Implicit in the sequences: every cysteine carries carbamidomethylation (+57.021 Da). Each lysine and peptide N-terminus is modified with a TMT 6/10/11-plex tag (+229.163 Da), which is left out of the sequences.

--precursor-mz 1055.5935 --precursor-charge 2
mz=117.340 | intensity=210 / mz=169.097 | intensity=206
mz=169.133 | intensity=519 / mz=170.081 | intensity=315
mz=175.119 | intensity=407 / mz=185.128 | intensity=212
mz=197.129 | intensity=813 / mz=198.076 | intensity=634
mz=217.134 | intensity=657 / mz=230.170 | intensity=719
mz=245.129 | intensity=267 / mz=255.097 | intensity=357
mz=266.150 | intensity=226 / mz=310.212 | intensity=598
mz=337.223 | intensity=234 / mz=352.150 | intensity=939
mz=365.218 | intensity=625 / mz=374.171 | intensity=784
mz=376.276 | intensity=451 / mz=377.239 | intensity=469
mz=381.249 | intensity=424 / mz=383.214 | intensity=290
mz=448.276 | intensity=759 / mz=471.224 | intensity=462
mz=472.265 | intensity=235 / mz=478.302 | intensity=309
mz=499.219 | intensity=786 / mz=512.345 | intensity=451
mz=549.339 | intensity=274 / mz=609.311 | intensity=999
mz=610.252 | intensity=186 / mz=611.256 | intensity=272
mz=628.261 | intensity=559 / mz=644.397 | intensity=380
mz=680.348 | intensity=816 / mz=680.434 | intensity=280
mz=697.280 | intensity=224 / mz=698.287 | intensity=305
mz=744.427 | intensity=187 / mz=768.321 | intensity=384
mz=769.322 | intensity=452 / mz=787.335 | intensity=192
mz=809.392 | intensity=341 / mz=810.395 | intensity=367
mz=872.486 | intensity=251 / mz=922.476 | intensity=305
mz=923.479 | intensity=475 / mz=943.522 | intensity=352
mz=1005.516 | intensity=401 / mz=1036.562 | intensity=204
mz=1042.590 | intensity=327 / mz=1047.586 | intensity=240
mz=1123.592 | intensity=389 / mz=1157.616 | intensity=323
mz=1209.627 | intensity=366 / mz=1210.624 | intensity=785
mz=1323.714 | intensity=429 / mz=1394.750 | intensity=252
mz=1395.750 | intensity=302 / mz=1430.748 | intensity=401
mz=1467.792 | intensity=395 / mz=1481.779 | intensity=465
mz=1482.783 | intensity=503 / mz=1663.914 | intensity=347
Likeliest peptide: WTVQQAVDTATPAPVIAL
Assignment confidence: 0.90
Mods: only the fixed ones; Calculated mass: 2109.1673 Da; Precursor error: +2.4 ppm; Bonds covered: 7 of 17; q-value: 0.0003
Peak annotations:
512.345: y5
680.434: y7
744.427: b4
872.486: b5
943.522: b6
1042.590: b7
1157.616: b8
1430.748: b11
185.128: y2-H2O
230.170: cleaved tag

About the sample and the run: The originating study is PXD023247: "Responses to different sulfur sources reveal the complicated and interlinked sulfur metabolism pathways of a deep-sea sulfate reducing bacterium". This sample is of Oceanidesulfovibrio marinus origin. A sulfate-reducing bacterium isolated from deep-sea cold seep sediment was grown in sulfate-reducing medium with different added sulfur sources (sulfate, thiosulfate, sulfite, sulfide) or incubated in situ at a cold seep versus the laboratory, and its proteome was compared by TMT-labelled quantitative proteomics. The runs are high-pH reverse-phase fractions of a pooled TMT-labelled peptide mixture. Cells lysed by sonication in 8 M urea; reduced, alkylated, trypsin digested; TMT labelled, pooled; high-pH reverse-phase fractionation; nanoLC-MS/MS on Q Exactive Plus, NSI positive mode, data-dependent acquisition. Recorded for this sample: run type: fraction series; strain: CS1; material: cells. The protease here was trypsin. Tandem mass spectra were obtained on Q Exactive Plus by means of HCD fragmentation.